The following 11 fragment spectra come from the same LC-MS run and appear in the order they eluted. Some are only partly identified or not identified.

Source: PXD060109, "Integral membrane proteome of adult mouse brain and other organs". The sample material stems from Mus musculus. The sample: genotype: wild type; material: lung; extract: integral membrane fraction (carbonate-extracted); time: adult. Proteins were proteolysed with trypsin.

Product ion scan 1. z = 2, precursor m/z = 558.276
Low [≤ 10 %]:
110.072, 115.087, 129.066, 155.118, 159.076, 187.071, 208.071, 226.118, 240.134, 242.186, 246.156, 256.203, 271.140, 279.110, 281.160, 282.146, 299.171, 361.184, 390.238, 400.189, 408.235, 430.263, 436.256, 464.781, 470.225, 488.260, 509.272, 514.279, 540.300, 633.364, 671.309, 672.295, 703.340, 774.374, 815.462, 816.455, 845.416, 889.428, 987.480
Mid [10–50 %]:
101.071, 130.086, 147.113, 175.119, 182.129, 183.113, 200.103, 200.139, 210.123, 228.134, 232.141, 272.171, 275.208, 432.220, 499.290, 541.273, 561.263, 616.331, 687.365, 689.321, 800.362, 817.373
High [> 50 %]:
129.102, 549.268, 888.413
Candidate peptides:
#1 QVAQQEAE[Carbamidomethyl]R, probability 75%
Peak annotations: y1 (175.119) | y2 (361.184) | y3 (432.220) | y4 (561.263) | y5 (689.321) | y6 (817.373) | y7 (888.413) | y8 (987.480) | b2 (228.134) | b3 (299.171) | y5-H2O (671.309) | y5-NH3 (672.295) | y6-H2O^2 (400.189) | b2-H2O (210.123) | b3-H2O (281.160) | b3-NH3 (282.146) | a1 (101.071) | a2 (200.139) | precursor-H2O^2 (549.268) | int AQ (200.103)

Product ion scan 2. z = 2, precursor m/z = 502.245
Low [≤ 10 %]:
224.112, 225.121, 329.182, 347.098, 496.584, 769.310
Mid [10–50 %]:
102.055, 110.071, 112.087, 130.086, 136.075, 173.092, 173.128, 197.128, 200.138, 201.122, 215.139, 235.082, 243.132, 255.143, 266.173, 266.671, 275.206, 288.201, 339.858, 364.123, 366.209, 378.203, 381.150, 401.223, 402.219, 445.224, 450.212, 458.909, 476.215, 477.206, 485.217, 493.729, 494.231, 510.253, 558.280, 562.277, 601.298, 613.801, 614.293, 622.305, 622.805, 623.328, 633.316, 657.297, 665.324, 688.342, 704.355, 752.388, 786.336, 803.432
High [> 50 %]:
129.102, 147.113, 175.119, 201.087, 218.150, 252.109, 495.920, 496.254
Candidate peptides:
#1 NHEIYEAK, probability 99%
PTMs: none; Theoretical neutral mass: 1002.4771 Da; Bonds covered: 7 of 7; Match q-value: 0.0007
Peak annotations: y1 (147.113) | y2 (218.150) | y4 (510.253) | y6 (752.388) | y7^2 (445.224) | b2 (252.109) | b3 (381.150) | b4 (494.231) | b5 (657.297) | b6 (786.336) | y1-H2O (129.102) | y1-NH3 (130.086) | y2-H2O (200.138) | y2-NH3 (201.122) | y3-H2O (329.182) | b2-NH3 (235.082) | b3-NH3 (364.123) | b4-NH3 (477.206) | b6-NH3 (769.310) | a2 (224.112) | precursor-NH3^2 (493.729) | immonium E (102.055) | immonium H (110.071) | immonium Y (136.075)

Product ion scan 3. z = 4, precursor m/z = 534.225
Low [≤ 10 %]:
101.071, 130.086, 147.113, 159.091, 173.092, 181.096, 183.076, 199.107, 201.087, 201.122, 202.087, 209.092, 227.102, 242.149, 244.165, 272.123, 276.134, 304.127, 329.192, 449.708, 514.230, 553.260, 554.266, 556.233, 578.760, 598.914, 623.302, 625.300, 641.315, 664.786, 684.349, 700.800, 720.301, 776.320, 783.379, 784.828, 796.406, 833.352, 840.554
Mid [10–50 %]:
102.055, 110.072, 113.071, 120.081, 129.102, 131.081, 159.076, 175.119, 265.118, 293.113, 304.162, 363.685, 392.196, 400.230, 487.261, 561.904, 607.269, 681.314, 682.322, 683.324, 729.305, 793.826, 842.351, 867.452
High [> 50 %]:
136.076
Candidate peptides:
#1 GTYEPEEDWEDH[Carbamidomethyl]REER, probability 55%
#2 GTYEPEEDWEDHRE[Carbamidomethyl]ER, probability 10%
Positional isomers that this scan does not fully resolve.
Peak annotations (top candidate): y1 (175.119) | y2 (304.162) | y5 (783.379) | y5^2 (392.196) | y6^2 (449.708) | y7^2 (514.230) | y8^2 (607.269) | y9^2 (664.786) | y10^2 (729.305) | y11^2 (793.826) | y12^2 (842.351) | y12^3 (561.904) | b2 (159.076) | y10-H2O^2 (720.301) | y11-H2O^2 (784.828) | y12-H2O^2 (833.352) | b3-H2O (304.127) | a2 (131.081) | int EP-CO (199.107) | int EP-H2O (209.092) | int EP (227.102) | int TY (265.118) | int YE (293.113) | immonium E (102.055) | immonium H (110.072) | immonium Y (136.076) | immonium W (159.091)

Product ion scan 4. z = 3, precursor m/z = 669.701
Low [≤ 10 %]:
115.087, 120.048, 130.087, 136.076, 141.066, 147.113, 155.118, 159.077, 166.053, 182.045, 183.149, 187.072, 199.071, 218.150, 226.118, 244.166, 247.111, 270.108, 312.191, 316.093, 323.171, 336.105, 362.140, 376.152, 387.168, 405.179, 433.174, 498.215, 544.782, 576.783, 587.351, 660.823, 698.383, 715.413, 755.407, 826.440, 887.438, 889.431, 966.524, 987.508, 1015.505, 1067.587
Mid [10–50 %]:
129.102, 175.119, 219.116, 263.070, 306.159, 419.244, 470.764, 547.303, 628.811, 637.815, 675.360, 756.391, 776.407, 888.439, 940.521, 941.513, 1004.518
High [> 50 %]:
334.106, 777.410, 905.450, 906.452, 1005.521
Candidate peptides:
#1 LKEQGQ[Deamidated]APITPQQGQALAK, probability 45%
#2 LKEQ[Deamidated]GQAPITPQQGQALAK, probability 40%
Positional isomers that this scan does not fully resolve.
Peak annotations (top candidate): y1 (147.113) | y2 (218.150) | y6 (587.351) | y7 (715.413) | y9 (940.521) | y9^2 (470.764) | b7 (756.391) | b9 (966.524) | y1-H2O (129.102) | y1-NH3 (130.087) | y7-NH3 (698.383) | y8-NH3 (826.440)

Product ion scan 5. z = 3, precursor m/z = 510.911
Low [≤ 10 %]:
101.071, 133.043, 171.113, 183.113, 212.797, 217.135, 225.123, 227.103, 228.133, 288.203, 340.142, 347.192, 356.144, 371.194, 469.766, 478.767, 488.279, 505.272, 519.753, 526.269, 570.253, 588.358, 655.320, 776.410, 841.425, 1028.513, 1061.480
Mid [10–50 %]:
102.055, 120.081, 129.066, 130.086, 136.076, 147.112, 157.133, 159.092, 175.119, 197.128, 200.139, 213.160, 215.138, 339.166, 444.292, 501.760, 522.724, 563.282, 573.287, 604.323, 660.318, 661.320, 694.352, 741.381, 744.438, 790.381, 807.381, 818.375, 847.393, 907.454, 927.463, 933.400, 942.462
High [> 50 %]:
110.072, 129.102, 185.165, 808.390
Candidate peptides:
#1 EINLQDYEGH[Carbamidomethyl]QK, probability 70%
Peak annotations: y1 (147.112) | y4 (526.269) | y5 (655.320) | y6 (818.375) | y7 (933.400) | y8 (1061.480) | y1-H2O (129.102) | y1-NH3 (130.086) | y8-NH3^2 (522.724) | b2-H2O (225.123) | b3-H2O (339.166) | a1 (102.055) | a2 (215.138) | immonium Q (101.071) | immonium H (110.072) | immonium Y (136.076)

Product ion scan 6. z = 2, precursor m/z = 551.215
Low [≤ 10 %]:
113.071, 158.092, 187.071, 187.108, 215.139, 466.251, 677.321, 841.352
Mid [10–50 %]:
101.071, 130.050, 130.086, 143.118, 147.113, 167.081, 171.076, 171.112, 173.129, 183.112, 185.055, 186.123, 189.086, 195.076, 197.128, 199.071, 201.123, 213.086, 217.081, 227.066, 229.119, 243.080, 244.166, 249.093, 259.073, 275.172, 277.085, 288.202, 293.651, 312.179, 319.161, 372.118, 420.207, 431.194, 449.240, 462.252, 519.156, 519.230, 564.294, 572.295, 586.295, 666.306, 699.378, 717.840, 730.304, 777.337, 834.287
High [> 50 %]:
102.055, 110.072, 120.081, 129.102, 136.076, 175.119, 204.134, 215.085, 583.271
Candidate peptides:
#1 C[Pyro-carbamidomethyl]VEM[Oxidation]YTDGK, probability 75%
Peak annotations: y1 (147.113) | y2 (204.134) | y3 (319.161) | y4 (420.207) | y5 (583.271) | y6 (730.304) | b2 (243.080) | b3 (372.118) | b4 (519.156) | y1-H2O (129.102) | y1-NH3 (130.086) | y2-H2O (186.123) | y2-NH3 (187.108) | y6-CH4SO (666.306) | a2 (215.085) | immonium E (102.055) | immonium Y (136.076)

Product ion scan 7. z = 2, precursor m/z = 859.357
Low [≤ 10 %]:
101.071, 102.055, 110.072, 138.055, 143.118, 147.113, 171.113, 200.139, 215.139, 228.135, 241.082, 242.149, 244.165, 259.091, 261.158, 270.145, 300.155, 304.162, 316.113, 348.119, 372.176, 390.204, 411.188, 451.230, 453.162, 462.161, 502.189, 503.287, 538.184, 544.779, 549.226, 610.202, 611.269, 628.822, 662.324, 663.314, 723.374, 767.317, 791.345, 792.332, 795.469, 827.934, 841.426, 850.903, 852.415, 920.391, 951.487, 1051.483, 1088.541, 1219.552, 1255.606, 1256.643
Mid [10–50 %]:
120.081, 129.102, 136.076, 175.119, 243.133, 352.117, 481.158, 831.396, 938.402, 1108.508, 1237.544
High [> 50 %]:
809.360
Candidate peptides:
#1 SC[Trioxidation]LEEGLEPTC[Carbamidomethyl]FER, probability 85%
PTMs: trioxidation on C2 and carbamidomethylation on C11; Theoretical neutral mass: 1716.6971 Da; Bonds covered: 9 of 13; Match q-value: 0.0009
Peak annotations: y1 (175.119) | y2 (304.162) | y3 (451.230) | y6 (809.360) | y7 (938.402) | y8 (1051.483) | y9 (1108.508) | y10 (1237.544) | b3 (352.117) | b4 (481.158) | b5 (610.202) | y6-H2O (791.345) | y6-NH3 (792.332) | y7-H2O (920.391) | a4 (453.162) | int GL-CO (143.118) | int GL (171.113) | int LE-CO (215.139) | int EE-H2O (241.082) | int LE (243.133) | int EE (259.091) | int EGL (300.155) | int EEG (316.113) | int LEE (372.176) | immonium E (102.055) | immonium F (120.081)

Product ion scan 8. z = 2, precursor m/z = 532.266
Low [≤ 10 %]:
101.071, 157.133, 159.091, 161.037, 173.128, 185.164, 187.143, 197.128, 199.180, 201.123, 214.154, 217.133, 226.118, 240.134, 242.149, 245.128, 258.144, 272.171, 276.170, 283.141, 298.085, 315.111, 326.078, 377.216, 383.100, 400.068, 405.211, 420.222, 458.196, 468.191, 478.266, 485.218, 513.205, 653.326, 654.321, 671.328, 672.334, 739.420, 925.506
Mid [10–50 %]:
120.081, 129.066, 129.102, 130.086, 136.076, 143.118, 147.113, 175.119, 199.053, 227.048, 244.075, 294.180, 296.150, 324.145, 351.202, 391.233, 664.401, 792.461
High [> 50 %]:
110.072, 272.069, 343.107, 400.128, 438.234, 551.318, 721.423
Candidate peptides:
#1 C[Carbamidomethyl]Q[Ammonia-loss]AGILSGFK, probability 90%
PTMs: carbamidomethylation on C1 and ammonia loss on Q2; Theoretical neutral mass: 1062.5168 Da; Bonds covered: 8 of 9; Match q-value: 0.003
Peak annotations: y1 (147.113) | y2 (294.180) | y3 (351.202) | y4 (438.234) | y5 (551.318) | y6 (664.401) | y7 (721.423) | y8 (792.461) | b2 (272.069) | b3 (343.107) | b4 (400.128) | y1-H2O (129.102) | y1-NH3 (130.086) | y2-H2O (276.170) | y4-H2O (420.222) | b3-NH3 (326.078) | b4-NH3 (383.100) | a2 (244.075) | a3 (315.111) | int AG-CO (101.071) | int AG (129.066) | int LS-CO (173.128) | int LS (201.123) | int LSG-H2O (240.134) | int AGI (242.149) | int LSG (258.144) | int LSGF (405.211) | immonium F (120.081)

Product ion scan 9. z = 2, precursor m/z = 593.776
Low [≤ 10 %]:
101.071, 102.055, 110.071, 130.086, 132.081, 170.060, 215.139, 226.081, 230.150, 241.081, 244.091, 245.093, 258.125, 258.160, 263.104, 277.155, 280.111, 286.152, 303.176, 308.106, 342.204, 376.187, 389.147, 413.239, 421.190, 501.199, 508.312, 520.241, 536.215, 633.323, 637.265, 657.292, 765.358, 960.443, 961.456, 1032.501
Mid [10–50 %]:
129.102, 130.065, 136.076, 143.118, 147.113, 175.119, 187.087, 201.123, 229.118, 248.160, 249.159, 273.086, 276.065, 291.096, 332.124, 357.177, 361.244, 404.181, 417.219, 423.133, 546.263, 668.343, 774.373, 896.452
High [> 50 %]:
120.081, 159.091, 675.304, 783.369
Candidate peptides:
#1 [Formyl]-DFIDC[Carbamidomethyl]FLTK, probability 85%
PTMs: formylation on the N-terminus and carbamidomethylation on C5; Theoretical neutral mass: 1185.5376 Da; Bonds covered: 7 of 8; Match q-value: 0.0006
Peak annotations: y1 (147.113) | y2 (248.160) | y3 (361.244) | y4 (508.312) | y5 (668.343) | y6 (783.369) | y7 (896.452) | b2 (291.096) | b3 (404.181) | y1-H2O (129.102) | y1-NH3 (130.086) | y2-H2O (230.150) | y6-H2O (765.358) | b2-H2O (273.086) | b4-H2O (501.199) | a2 (263.104) | a3 (376.187) | int IDC[Carbamidomethyl] (389.147) | int C[Carbamidomethyl]FL (421.190) | int DC[Carbamidomethyl]F (423.133) | int FIDC[Carbamidomethyl] (536.215) | immonium F (120.081)

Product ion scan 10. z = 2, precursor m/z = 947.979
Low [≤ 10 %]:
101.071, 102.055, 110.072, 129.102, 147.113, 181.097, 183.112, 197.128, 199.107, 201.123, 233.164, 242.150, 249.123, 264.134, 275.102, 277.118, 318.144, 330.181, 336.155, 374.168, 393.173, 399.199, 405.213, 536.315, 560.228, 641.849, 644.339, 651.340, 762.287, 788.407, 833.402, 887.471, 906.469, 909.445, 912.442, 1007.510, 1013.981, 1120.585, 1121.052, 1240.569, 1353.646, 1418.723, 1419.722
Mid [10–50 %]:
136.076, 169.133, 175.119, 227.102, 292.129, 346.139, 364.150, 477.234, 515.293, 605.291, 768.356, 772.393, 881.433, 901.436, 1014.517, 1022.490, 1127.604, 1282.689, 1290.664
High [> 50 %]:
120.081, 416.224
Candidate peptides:
#1 [Formyl]-TSFIQYLLEQEVPGSR, probability 90%
PTMs: formylation on the N-terminus; Theoretical neutral mass: 1893.9472 Da; Bonds covered: 11 of 15
Peak annotations: y1 (175.119) | y4 (416.224) | y5 (515.293) | y6 (644.339) | y7 (772.393) | y8 (901.436) | y9 (1014.517) | y10 (1127.604) | y11 (1290.664) | y12 (1418.723) | b3 (364.150) | b4 (477.234) | b5 (605.291) | b6 (768.356) | b7 (881.433) | y4-NH3 (399.199) | b3-H2O (346.139) | a1 (102.055) | a3 (336.155) | int VP-CO (169.133) | int VP (197.128) | int IQ (242.150) | int QY-CO (264.134) | int QY (292.129) | int IQY (405.213) | immonium Q (101.071) | immonium F (120.081) | immonium Y (136.076) | y12+i (1419.722)

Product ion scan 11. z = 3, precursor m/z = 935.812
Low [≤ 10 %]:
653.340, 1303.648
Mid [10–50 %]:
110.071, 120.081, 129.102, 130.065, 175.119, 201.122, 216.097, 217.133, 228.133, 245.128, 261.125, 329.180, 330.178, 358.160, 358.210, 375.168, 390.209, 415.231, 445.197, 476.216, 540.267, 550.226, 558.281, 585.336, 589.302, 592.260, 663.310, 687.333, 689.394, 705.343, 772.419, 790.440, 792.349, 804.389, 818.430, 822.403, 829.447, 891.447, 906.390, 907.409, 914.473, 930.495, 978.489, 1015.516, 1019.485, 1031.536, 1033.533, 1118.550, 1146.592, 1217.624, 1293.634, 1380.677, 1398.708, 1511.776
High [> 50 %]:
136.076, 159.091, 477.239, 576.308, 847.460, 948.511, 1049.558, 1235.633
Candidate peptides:
#1 FSLEDLLTNIM[Oxidation]IYWTTGTIVSSQR as its M+1 isotope, probability 99%
PTMs: oxidation on M11; Theoretical neutral mass: 2803.4102 Da; Bonds covered: 16 of 23; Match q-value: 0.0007
Peak annotations: y1 (175.119) | y3 (390.209) | y5 (576.308) | y6 (689.394) | y7 (790.440) | y8 (847.460) | y9 (948.511) | y10 (1049.558) | y11 (1235.633) | y12 (1398.708) | y13 (1511.776) | b4 (477.239) | b5 (592.260) | b6 (705.343) | b7 (818.430) | b10 (1146.592) | b11 (1293.634) | y7-H2O (772.419) | y8-H2O (829.447) | y8-H2O^2 (415.231) | y9-H2O (930.495) | y10-H2O (1031.536) | y11-H2O (1217.624) | y12-H2O (1380.677) | b3-H2O (330.178) | b6-H2O (687.333) | b9-H2O (1015.516) | int SL (201.122) | int TN (216.097) | int NI (228.133) | int IM[Oxidation] (261.125) | int LTN (329.180) | int LED (358.160) | int NIM[Oxidation] (375.168) | int TNIM[Oxidation] (476.216) | immonium F (120.081) | immonium Y (136.076) | immonium W (159.091)